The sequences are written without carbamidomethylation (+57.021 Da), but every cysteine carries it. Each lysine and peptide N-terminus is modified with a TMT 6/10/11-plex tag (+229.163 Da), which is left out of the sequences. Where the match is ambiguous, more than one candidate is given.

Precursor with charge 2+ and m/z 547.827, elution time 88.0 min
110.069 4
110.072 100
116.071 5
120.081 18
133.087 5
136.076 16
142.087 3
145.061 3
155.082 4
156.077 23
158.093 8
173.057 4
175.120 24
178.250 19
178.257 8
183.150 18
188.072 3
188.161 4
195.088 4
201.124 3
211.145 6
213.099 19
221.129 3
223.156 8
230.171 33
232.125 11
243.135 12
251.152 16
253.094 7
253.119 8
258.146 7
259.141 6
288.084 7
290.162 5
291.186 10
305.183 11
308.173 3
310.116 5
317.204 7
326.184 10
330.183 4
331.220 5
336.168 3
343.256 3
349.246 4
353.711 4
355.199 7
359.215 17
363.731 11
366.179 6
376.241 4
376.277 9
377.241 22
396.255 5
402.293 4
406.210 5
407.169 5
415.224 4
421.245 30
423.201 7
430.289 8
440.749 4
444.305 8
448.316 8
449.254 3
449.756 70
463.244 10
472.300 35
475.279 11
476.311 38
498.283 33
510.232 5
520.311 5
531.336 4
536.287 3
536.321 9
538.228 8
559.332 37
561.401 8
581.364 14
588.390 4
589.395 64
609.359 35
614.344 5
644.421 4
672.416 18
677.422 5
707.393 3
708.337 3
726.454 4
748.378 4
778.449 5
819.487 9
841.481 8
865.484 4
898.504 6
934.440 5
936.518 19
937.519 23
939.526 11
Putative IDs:
1. SLEIFTR [probable, 90%]
PTMs: only the fixed ones | Cleavages seen: 6 of 6 | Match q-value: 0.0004 | Protein: Pyridinium-3,5-bisthiocarboxylic acid mononucleotide nickel insertion protein (larC, B8G2K7) | Location: 93-99 | Neutral mass: 1093.639 Da | Stretches of unproven order: none
Fragment matches: imm(F) (120.081) | y1-NH3 (158.093) | y1 (175.120) | cleaved tag (230.171) | y2-NH3 (259.141) | b1 (317.204) | a2 (402.293) | y3-NH3 (406.210) | b2 (430.289) | a3 (531.336) | y4 (536.321) | b3 (559.332) | a4 (644.421) | b4 (672.416) | y6 (778.449) | b5 (819.487)

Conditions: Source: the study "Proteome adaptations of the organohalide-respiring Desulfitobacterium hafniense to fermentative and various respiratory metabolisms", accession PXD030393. Source species: Desulfitobacterium hafniense DCB-2. The protease used was trypsin. Acquisition: HCD on Orbitrap Fusion Lumos.